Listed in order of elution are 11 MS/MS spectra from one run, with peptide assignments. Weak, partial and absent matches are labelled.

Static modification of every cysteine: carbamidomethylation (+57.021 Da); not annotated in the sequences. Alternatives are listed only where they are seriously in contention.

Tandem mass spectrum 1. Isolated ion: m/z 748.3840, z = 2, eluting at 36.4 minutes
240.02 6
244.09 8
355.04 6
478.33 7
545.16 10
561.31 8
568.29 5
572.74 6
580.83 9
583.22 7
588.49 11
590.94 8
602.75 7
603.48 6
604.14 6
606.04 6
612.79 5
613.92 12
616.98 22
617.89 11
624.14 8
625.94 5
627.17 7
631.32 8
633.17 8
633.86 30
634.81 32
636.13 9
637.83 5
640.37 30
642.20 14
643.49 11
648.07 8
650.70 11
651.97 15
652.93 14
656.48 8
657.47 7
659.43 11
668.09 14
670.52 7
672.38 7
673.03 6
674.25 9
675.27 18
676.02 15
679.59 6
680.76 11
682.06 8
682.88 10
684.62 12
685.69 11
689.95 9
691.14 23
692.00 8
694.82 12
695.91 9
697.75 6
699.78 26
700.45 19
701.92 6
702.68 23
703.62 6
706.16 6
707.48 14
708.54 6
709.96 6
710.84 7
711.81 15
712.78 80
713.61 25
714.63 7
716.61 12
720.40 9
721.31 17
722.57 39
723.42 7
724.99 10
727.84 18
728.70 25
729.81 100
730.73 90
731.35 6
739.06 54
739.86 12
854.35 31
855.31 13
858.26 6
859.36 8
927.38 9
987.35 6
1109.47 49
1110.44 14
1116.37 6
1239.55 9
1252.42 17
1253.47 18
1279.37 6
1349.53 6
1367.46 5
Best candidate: KEEPSAPSTPVEPK (50%)
Fragment assignments: b_2-H2O 240.02; y_2 244.09; y_3-H2O 355.04; b_6-H2O 624.14; b_6 642.20; b_13^2+ or y_13-H2O^2+ 675.27; b_7-H2O 721.31; y_8 854.35; y_8 M+1 855.31; b_9 927.38; y_11 1109.47; y_11 M+1 1110.44; b_12 1252.42; y_13 1367.46

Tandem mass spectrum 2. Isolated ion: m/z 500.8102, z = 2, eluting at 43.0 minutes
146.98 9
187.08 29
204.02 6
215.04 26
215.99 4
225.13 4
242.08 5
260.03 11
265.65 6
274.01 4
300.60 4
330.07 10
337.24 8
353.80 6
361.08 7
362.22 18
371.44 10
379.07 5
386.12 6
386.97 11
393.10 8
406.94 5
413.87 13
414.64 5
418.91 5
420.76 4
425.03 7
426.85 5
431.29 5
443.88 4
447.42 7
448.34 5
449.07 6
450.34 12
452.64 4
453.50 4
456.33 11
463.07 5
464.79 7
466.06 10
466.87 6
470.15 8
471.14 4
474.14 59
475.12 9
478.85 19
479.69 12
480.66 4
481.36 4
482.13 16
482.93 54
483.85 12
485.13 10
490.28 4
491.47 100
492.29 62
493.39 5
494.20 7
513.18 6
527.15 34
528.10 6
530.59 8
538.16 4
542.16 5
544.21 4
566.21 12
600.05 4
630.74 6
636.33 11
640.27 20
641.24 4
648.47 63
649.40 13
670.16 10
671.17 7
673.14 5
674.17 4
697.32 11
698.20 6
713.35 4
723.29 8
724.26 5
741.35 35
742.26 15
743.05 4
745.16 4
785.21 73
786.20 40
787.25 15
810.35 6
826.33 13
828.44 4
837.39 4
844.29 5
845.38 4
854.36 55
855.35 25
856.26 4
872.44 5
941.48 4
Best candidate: RLQELTLK (45%)
Fragment assignments: y_1 146.98; y_2 260.03; y_3 361.08; y_4 474.14; y_4 M+1 475.12; precursor-H2O^2+ 491.47; b_4 527.15; b_4 M+1 528.10; b_5 640.27; b_5 M+1 641.24; b_6-H2O 723.29; b_6 741.35; b_6 M+1 742.26; b_7-NH3 837.39; b_7 854.36; b_7 M+1 855.35

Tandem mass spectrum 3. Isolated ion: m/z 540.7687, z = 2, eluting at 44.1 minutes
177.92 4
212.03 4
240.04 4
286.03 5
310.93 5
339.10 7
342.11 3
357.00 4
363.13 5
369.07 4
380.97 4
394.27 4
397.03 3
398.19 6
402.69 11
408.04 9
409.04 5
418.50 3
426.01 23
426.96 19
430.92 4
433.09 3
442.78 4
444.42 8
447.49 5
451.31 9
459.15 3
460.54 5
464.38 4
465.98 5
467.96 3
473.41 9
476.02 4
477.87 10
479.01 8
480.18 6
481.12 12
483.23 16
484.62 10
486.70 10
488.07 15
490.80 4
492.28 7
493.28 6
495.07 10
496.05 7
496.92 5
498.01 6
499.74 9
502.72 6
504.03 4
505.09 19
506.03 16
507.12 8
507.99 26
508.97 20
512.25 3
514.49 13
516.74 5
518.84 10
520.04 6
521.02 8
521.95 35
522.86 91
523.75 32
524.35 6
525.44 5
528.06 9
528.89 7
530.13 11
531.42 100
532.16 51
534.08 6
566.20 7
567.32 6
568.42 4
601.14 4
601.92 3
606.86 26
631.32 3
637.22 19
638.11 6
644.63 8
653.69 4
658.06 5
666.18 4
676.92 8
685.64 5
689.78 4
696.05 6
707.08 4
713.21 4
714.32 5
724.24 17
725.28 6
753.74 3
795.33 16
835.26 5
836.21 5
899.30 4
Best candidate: EGVASAANSFK (95%)
Modifications: none
Error: -1.7 ppm
Fragment assignments: b_3 286.03; b_4-H2O 339.10; b_4 357.00; y_3 380.97; b_5-H2O 426.01; y_4 495.07; precursor-H2O^2+ 531.42; y_5 566.20; y_6 637.22; y_6 M+1 638.11; y_7 724.24; y_7 M+1 725.28; y_8 795.33

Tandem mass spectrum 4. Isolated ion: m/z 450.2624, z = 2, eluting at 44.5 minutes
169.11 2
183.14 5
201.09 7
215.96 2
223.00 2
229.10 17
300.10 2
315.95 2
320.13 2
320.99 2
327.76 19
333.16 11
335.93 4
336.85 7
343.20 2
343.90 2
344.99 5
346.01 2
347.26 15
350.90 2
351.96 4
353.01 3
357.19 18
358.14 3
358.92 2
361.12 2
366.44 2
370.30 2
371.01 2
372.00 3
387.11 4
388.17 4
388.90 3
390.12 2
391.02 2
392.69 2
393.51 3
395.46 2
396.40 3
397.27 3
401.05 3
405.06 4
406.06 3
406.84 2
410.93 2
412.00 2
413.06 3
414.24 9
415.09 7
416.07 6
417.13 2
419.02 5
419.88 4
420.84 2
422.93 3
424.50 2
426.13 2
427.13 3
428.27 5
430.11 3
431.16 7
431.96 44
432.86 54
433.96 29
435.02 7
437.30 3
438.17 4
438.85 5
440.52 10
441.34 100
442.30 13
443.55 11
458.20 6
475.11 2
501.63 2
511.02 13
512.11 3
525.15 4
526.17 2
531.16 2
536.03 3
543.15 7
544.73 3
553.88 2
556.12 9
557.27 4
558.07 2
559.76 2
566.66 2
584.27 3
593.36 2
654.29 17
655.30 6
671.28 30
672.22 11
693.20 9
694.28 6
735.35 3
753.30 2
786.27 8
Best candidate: DLKGEIPK (60%)
Fragment assignments: a_2 201.09; b_2 229.10; b_3 or y_3 357.19; b_4 414.24; precursor-H2O^2+ 441.34; y_6-NH3 654.29; y_6-NH3 M+1 655.30; y_6 671.28; y_6 M+1 672.22; b_7-H2O 735.35; b_7 753.30

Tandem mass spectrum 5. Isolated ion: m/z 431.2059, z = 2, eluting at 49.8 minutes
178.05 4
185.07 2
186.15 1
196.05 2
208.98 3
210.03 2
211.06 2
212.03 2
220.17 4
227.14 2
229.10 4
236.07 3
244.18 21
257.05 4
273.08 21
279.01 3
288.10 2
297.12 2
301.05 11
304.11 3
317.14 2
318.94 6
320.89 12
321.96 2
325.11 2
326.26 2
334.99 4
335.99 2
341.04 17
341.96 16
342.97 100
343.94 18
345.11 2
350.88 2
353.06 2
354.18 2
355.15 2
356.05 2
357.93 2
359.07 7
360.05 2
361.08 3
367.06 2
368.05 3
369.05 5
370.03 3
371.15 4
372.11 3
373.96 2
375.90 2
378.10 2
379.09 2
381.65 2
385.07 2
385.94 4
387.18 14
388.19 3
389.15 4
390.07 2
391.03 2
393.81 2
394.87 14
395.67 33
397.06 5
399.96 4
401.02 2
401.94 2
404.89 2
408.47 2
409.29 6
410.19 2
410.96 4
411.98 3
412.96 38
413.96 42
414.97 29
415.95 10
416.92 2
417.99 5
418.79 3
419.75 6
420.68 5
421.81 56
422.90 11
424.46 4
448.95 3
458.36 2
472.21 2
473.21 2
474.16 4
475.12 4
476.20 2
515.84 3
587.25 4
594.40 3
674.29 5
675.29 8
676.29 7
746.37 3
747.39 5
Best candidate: unidentified

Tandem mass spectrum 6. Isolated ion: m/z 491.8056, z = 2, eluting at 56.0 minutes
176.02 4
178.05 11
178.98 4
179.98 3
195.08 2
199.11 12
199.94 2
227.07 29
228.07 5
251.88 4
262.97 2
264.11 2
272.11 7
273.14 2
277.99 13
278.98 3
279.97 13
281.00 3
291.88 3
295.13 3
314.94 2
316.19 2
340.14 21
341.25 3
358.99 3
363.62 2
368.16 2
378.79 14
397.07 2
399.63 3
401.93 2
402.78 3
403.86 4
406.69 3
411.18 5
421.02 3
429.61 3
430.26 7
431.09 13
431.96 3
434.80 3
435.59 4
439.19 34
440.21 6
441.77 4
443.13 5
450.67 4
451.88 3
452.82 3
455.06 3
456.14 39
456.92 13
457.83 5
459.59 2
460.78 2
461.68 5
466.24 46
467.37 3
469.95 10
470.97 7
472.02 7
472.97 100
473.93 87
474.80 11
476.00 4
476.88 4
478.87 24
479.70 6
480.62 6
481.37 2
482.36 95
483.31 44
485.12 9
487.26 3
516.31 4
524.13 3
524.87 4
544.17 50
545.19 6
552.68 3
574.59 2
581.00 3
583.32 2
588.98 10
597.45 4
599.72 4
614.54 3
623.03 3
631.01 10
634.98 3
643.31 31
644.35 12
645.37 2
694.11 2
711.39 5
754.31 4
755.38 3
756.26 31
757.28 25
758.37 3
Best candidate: ILLVGTNPR (80%)
Fragment assignments: a_2 199.11; b_2 227.07; y_2 272.11; b_3 340.14; y_7^2+ 378.79; b_4 439.19; b_4 M+1 440.21; precursor-H2O^2+ 482.36; y_4 487.26; y_5 544.17; y_5 M+1 545.19; y_6 643.31; y_6 M+1 644.35; b_7 711.39; y_7 756.26

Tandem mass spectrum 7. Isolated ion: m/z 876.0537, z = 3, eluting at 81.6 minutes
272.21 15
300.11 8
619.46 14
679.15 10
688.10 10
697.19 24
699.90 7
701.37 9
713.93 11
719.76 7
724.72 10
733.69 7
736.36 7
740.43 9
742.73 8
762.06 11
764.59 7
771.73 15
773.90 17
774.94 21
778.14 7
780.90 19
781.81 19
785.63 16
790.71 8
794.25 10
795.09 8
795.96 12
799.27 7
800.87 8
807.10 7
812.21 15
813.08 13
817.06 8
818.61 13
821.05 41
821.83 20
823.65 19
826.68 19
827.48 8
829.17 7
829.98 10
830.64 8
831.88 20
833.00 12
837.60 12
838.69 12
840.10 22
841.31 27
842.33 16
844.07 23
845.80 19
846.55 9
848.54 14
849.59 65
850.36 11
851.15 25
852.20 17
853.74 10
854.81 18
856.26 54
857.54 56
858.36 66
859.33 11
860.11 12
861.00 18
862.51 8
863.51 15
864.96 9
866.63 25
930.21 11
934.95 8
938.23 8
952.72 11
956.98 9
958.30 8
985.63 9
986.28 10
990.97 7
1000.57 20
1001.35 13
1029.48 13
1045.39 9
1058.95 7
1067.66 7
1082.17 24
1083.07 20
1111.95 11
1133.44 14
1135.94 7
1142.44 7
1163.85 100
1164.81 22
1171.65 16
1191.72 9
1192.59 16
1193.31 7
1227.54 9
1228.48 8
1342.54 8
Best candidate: not identified

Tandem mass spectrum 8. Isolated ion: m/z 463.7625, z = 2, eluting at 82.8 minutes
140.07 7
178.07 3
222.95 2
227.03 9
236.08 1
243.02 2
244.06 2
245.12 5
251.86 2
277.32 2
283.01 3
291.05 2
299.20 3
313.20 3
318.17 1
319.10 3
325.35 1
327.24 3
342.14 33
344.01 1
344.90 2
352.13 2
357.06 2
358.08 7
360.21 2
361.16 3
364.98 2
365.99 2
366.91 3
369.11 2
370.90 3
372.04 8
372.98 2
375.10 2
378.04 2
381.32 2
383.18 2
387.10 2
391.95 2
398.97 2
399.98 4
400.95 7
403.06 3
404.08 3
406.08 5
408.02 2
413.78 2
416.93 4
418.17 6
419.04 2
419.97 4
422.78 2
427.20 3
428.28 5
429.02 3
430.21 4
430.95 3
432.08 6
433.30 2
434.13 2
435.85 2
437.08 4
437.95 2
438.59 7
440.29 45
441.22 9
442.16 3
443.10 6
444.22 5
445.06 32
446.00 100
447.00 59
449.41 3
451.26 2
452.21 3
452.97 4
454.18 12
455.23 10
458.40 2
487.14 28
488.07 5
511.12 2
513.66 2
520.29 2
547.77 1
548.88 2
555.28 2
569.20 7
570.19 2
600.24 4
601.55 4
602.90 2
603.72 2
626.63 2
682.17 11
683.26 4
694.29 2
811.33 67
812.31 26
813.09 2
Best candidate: VGVALELEP (60%)
Fragment assignments: y_2-H2O 227.03; y_2 245.12; y_3 358.08; b_5 440.29; b_5 M+1 441.22; y_4 487.14; y_4 M+1 488.07; b_6 569.20; b_6 M+1 570.19; y_5 600.24; b_7 682.17; b_7 M+1 683.26; b_8 811.33; b_8 M+1 812.31

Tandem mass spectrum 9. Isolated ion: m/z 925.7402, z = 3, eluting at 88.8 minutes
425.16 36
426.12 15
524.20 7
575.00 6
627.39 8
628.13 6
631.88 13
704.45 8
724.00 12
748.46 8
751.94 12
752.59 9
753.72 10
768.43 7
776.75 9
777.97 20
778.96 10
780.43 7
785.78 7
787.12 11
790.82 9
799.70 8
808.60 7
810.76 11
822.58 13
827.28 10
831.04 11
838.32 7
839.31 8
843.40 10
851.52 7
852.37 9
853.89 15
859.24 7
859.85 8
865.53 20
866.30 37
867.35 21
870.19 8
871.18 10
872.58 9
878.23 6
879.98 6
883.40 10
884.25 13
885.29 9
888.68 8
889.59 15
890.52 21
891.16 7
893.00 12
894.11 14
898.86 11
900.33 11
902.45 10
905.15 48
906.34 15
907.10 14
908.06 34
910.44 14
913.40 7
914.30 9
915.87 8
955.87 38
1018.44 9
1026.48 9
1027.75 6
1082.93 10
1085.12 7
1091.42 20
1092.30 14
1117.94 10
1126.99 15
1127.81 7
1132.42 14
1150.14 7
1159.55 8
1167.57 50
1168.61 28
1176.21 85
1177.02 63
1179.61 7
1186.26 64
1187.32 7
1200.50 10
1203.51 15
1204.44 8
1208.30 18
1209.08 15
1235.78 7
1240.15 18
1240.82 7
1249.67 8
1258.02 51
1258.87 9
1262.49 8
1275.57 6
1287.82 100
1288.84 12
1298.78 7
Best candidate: NFVDKFDPQGNYM(+15.99)ANFM(+15.99)EAVKDY (95%)
Modifications: oxidation on M13 and oxidation on M17
Error: -0.2 ppm
Fragment assignments: y_3 425.16; y_4 524.20; b_11^2+ 631.88; b_13^2+ 787.12; b_14^2+ 822.58; b_7 866.30; b_7 M+1 867.35; y_7 871.18; y_16^2+ 955.87; y_8 1018.44; b_17^2+ 1026.48; b_9 1091.42; b_9 M+1 1092.30; y_9 1132.42; b_20^2+ 1176.21; y_10 1203.51; y_10 M+1 1204.44; y_20^2+ 1208.30; b_21^2+ 1240.15; y_21^2+ 1258.02; b_11 1262.49

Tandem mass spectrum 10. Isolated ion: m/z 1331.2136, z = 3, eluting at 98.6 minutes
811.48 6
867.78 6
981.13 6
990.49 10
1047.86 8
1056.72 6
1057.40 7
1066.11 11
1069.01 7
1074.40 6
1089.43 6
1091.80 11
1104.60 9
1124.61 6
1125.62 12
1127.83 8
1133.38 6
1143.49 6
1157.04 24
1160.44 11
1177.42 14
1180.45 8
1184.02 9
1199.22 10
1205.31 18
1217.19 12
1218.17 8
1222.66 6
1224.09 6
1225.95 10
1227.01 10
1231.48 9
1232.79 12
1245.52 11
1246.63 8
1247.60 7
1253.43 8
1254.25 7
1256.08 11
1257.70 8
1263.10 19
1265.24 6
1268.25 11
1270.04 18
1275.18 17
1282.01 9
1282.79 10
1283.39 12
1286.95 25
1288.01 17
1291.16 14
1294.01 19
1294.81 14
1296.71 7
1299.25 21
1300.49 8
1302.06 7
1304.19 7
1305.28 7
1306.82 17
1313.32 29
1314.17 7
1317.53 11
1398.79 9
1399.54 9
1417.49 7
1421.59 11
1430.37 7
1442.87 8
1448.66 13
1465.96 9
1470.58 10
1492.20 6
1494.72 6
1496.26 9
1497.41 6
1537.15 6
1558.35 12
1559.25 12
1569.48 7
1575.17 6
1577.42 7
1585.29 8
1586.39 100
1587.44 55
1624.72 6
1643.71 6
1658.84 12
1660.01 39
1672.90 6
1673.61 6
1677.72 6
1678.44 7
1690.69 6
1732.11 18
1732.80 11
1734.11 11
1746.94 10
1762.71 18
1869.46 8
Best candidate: unidentified

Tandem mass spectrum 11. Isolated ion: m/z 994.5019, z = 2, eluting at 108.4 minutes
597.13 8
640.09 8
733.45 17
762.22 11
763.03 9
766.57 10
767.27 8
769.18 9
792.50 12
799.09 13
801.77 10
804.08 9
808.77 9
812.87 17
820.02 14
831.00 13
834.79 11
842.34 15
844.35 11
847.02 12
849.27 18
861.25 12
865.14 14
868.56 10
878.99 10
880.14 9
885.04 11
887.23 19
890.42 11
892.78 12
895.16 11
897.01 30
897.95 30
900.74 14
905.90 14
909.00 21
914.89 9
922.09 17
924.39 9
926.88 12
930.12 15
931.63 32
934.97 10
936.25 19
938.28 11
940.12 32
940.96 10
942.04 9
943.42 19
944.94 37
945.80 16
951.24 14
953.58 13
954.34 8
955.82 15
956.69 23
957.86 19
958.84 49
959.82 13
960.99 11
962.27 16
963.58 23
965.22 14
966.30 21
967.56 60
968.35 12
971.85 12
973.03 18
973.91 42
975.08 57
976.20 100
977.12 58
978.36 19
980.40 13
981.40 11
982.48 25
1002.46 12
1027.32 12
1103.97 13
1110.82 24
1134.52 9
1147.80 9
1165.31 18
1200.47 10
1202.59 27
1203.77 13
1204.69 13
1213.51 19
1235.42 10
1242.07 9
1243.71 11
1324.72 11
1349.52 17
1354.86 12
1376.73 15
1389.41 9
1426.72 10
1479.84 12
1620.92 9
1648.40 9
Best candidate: NGPVEAAFTVYSDLLTYK (40%); alternatively TTPVYTEKVAAMFRGCR with an M+1 precursor (25%)
The fragments do not clearly separate these candidates.
Fragment assignments (top candidate): y_8 1002.46; y_10 1202.59; y_10 M+1 1203.77; y_11 1349.52; y_14 1620.92

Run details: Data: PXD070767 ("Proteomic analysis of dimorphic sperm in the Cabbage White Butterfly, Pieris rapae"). Species: Pieris rapae rapae. The study characterizes the sperm proteome of the Cabbage White butterfly, comparing fertilizing eupyrene sperm with anucleate apyrene sperm. Sperm morphs were separated by panning from wild-caught adult males, pooled three males per biological replicate (six per morph), and analyzed label-free with technical replicates. Sample conditions: health: wild-caught adult male. Proteins were cut into peptides with trypsin. The measurements used Orbitrap Fusion Lumos as the mass spectrometer and CID for fragmentation. The fragment scans are low resolution (about ±0.5 m/z).